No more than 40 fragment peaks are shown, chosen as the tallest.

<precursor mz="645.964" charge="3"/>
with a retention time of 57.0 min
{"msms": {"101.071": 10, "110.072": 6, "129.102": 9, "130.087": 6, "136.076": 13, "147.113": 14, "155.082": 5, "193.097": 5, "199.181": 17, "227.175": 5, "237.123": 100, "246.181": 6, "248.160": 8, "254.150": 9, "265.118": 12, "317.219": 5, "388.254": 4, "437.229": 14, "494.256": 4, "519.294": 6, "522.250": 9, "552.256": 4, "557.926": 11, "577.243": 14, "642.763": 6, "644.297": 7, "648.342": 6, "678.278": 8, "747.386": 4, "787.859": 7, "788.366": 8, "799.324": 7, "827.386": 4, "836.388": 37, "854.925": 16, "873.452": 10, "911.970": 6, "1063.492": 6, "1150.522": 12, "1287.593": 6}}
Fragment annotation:
Q immonium	101.071
H immonium	110.072
y1-H2O	129.102
y1-NH3	130.087
Y immonium	136.076
y1	147.113
int. PG	155.082
a2	237.123
y2	246.181
int. PGV	254.150
b2	265.118
y3	317.219
y4	388.254
y8^2+	437.229
y5	519.294
int. PGVMH	522.250
y16^3+	557.926
y12^2+	644.297
y6	648.342
y15^2+	787.859
y15^2+ isotope	788.366
y16-H2O^2+	827.386
y16^2+	836.388
y8	873.452
y10	1063.492
y11	1150.522
y12	1287.593
Interpretation: TYPGVMHSSCPQEMAAVK (confidence 99%)
Calculated mass: 1934.8689 Da
Cleavages seen: 12 of 17
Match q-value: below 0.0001
Protein match: Acyl-protein thioesterase 2 (Lypla2, Q9WTL7)
Taxon: Mus musculus
Neutral mass: 1934.870 Da
Residues the ladder does not order: T1-Y2, G4-M6, S9-C10, P11-Q12

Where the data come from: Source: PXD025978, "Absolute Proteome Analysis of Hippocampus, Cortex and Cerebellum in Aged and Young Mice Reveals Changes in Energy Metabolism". Sample source (organism): Mus musculus. The sample: strain: C57BL/10J; extract: SDS lysate, MED FASP LysC and trypsin digest. Digestion: trypsin. Instrument: Q Exactive HF, HCD.